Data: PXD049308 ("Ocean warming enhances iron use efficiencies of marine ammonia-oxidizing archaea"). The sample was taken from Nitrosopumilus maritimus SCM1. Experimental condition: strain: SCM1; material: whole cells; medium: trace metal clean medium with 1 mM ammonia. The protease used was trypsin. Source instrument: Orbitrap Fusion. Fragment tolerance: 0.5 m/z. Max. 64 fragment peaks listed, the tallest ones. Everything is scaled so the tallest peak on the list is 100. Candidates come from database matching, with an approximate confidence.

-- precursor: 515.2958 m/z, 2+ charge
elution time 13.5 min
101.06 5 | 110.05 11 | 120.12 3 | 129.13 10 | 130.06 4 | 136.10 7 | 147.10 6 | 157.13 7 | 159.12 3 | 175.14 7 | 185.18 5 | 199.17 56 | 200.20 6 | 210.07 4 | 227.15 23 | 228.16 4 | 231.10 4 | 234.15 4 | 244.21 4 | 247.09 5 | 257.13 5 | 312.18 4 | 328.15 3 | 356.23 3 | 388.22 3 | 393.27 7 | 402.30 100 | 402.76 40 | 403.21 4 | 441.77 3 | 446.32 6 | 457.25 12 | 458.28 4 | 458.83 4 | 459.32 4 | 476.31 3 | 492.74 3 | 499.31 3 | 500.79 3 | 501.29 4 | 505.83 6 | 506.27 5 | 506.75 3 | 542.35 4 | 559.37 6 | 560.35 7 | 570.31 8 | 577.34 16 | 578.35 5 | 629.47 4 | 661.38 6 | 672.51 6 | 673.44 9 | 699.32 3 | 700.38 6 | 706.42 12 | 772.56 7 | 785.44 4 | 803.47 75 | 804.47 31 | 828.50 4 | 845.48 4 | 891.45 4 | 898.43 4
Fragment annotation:
402.30	y7²⁺
803.47	y7
199.17	a2
804.47	y7 iso1
227.15	b2
577.34	y5
706.42	y6
129.13	y1-H2O
560.35	y5-NH3
147.10	y1
559.37	y5-H2O
578.35	y5 iso1
898.43	y8-H2O
785.44	y7-H2O
234.15	y2
476.31	y4
Plausible peptides:
1. ILPETEISK [secure]
Formula: C46H80N10O16; Calculated monoisotopic mass: 1028.5754 Da; Precursor mass error: +1.6 ppm; Matched intensity: 57%; Backbone bonds with an ion: 6 of 8; From protein: DSBA oxidoreductase (Nmar_1670, A9A1Q1); Protein's organism: Nitrosopumilus maritimus; Measured neutral mass: 1028.577 Da; Order not shown by the fragments: E6-I7